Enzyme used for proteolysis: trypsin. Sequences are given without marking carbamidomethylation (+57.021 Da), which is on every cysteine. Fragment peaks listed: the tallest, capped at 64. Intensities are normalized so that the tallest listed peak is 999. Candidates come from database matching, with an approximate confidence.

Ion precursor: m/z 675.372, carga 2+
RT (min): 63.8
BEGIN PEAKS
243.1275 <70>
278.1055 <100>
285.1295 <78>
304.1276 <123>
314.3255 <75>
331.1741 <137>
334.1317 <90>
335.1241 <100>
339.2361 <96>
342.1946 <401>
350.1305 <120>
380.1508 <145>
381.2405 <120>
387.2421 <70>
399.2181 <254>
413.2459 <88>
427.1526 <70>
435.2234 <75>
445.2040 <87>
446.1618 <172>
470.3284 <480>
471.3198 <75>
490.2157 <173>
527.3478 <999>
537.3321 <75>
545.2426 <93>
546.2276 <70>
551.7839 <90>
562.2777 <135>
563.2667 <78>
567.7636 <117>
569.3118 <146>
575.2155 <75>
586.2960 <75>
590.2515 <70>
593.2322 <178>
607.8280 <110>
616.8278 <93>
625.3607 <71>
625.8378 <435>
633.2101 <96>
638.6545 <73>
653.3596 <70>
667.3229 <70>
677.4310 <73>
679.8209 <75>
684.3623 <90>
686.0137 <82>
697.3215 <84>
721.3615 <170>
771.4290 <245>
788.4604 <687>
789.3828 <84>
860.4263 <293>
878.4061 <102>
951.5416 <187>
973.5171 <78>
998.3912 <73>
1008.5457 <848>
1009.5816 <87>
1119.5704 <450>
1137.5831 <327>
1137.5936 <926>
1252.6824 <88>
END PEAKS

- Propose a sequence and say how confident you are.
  {"VLEGYNFGPLLK": "99%"}

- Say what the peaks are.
  342.1946 [b3], 350.1305 [int(EGY)], 399.2181 [b4], 470.3284 [y4], 527.3478 [y5], 562.2777 [b5], 569.3118 [y10(2+)], 616.8278 [y11-18(2+)], 625.8378 [y11(2+)], 771.4290 [y7-17], 788.4604 [y7], 951.5416 [y8], 1008.5457 [y9], 1119.5704 [y10-18], 1137.5936 [y10]

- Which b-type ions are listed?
  b3, b4 and b5.

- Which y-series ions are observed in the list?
  y4, y5, y7, y8, y9, y10 and y11.

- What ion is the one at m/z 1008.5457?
  The annotation at m/z 1008.5457 is y9, which stands for the last 9 residues (GYNFGPLLK), charge 1+.